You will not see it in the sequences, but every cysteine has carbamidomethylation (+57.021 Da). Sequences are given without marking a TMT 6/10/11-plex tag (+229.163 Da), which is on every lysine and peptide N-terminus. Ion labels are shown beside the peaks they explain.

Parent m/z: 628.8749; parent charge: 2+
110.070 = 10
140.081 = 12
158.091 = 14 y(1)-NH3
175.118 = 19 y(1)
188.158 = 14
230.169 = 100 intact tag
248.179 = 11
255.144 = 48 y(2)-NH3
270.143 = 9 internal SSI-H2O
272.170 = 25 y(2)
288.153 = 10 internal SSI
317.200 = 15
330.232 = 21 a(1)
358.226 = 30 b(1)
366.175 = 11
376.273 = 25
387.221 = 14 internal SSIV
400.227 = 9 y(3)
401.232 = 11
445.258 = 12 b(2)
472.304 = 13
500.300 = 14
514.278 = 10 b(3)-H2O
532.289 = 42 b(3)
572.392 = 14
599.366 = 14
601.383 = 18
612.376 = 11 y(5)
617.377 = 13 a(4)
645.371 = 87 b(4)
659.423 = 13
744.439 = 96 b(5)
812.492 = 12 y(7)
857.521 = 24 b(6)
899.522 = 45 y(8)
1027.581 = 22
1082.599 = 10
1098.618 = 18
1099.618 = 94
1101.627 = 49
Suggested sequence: QSSIVIQPR - very strong, 99%
Elemental formula: C52[13C]4H98N15[15N]O16 | Matched intensity: 63% | Cleavages seen: 8 of 8 | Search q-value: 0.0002 | Residues the ladder does not order: none

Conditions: Peptides were generated by digestion with trypsin. For these spectra the fragmentation method was HCD.